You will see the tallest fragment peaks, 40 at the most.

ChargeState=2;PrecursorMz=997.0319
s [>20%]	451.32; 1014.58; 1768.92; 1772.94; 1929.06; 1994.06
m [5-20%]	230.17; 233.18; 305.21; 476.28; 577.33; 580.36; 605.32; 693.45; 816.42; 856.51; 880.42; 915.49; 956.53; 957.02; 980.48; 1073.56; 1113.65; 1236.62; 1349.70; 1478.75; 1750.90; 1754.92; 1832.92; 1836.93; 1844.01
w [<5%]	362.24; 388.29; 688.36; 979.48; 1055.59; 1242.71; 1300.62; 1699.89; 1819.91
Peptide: [+304.2071]-GNEM[+15.9949]QVGTYIEK[+304.2071]
Probability: 99%
Modified residues: a TMTpro tag on the N-terminus, oxidation on M4 and a TMTpro tag on K12 | Theoretical neutral mass: 1992.0483 Da | Precursor mass error: +0.5 ppm | Share of listed intensity explained: 39% | Bonds covered: 9 of 11 | Source protein: NADH-ubiquinone oxidoreductase 75 kDa subunit, mitochondrial (NDUFS1, A0A9F2R522) | Residues: 144-155 | Taxon: Python bivittatus | Measured neutral mass: 1992.049 Da
Explained peaks:
ion	m/z
cleaved tag	305.21
b1	362.24
y1	451.32
b2	476.28
a3	577.33
y2	580.36
b3	605.32
b4-CH4SO	688.36
y3	693.45
y11²⁺	816.42
y4	856.51
b5	880.42
b6-CH4SO	915.49
b6	979.48
y6	1014.58
b8-CH4SO	1073.56
y7	1113.65
b9-CH4SO	1236.62
b9	1300.62
b10-CH4SO	1349.70
b11-CH4SO	1478.75

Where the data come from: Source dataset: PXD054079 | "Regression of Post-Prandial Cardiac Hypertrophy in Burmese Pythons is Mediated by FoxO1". In terms of species, the sample is from Python bivittatus. Experimental condition: material: heart ventricle tissue; mixed: pooled feeding timepoints (TMT multiplex). The protein sample was treated with trypsin for digestion. Instrument = Q Exactive HF-X. Processing: isotope clusters collapsed and converted to charge 1; other peaks left as measured.